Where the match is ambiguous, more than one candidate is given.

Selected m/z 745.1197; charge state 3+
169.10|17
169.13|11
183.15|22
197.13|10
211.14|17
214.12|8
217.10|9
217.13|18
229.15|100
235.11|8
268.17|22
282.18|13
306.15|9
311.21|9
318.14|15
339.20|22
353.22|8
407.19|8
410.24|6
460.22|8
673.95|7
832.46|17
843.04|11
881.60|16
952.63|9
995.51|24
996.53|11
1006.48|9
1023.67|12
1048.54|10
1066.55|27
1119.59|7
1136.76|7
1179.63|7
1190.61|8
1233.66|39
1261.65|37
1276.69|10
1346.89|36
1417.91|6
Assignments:
m/z 881.60: y8
m/z 952.63: y9 +A
m/z 1023.67: y10 +A
m/z 1136.76: y11 +L
m/z 1346.89: y13 +PI
m/z 673.95: y13++
m/z 1417.91: y14 +A
m/z 843.04: y17++ +PVA
m/z 407.19: b4
m/z 318.14: b3-H2O
m/z 460.22: b5-H2O
m/z 214.12: int AAA
m/z 268.17: int APV
m/z 282.18: int API
m/z 306.15: int YAA
m/z 339.20: int AAPV
m/z 353.22: int AAPI
Leading candidate: ATYAAAPVAAPILAAPAARLLLK
How sure: highly likely
Chemical formula: C105H177N27O26; Calculated mass: 2232.3358 Da; Precursor error: +0.7 ppm; Intensity explained: 33%; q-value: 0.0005; Species: Hermetia illucens; Observed mass: 2232.337 Da; Order taken from the database: A1-A4, P7-A9, P11-I12, P16-K23

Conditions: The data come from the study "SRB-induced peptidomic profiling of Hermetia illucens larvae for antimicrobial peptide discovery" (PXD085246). Species of origin: Hermetia illucens. Sample conditions: material: whole larvae; time: fifth-instar larvae, 24 h after challenge; treatment: untreated control; extract: 8 M urea lysate, ultrafiltration filtrate (peptides). The analysis was done without digesting the sample with a protease. Acquisition details: instrument Q Exactive HF-X, fragmentation HCD.